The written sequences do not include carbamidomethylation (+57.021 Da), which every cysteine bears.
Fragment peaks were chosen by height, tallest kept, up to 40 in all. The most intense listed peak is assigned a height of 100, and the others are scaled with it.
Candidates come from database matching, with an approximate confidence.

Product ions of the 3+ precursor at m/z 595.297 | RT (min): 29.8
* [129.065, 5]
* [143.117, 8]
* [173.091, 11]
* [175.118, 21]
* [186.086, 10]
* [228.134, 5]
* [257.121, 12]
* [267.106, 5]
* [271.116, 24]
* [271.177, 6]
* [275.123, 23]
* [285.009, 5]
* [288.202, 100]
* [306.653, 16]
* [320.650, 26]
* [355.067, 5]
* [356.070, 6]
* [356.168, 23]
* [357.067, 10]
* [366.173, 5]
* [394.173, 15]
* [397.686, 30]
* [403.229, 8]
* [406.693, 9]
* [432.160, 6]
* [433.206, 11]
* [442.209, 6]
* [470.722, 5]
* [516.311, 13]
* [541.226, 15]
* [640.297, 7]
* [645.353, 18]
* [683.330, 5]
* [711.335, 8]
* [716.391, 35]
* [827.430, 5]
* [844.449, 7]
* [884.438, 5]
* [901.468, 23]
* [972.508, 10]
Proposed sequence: HHHEVATAGQAEIDIR 0.99
PTMs: none | Calculated mass: 1782.8761 Da | Bonds covered: 13 of 15 | Source protein: Glutamine synthetase (glnA, A0A0K2G9R8) | Residues: 208-223 | Species: Nitrospira moscoviensis | Residues whose order the peaks leave open: H3-E4
Peak identities:
mz,ion
288.202,y(2)
716.391,y(6)
397.686,b(7)-H2O 2+
320.650,b(5) 2+
271.116,b(4) 2+
356.168,b(6) 2+
275.123,b(2)
901.468,y(8)
175.118,y(1)
645.353,y(5)
394.173,b(3)-H2O
541.226,b(4)
516.311,y(4)
257.121,internal AGQ
433.206,b(8)-H2O 2+
173.091,internal AT
186.086,internal GQ
972.508,y(9)
406.693,b(7) 2+
403.229,y(3)
711.335,b(6)
844.449,y(7)
640.297,b(5)
271.177,y(2)-NH3
442.209,b(8) 2+
470.722,b(9) 2+
827.430,y(7)-NH3
267.106,internal HE
366.173,internal HEV
884.438,y(8)-NH3
129.065,internal AG
683.330,a(6)

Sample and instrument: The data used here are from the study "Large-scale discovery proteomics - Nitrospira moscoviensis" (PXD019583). Sample from Nitrospira moscoviensis. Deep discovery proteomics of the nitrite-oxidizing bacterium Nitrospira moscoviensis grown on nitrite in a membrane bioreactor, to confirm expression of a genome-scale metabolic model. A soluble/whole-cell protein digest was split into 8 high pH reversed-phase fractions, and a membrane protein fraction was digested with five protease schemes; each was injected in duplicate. Experimental condition: run type: fraction series; strain: M-1; genome: NZ_CP011801.1; material: cells; medium: NOB mineral salts medium with nitrite; setting: membrane bioreactor, steady state; extract: soluble protein fraction, high pH reversed-phase fractionated; fraction: high pH fraction 8. Protein cleavage by trypsin. MS/MS acquired on Q Exactive.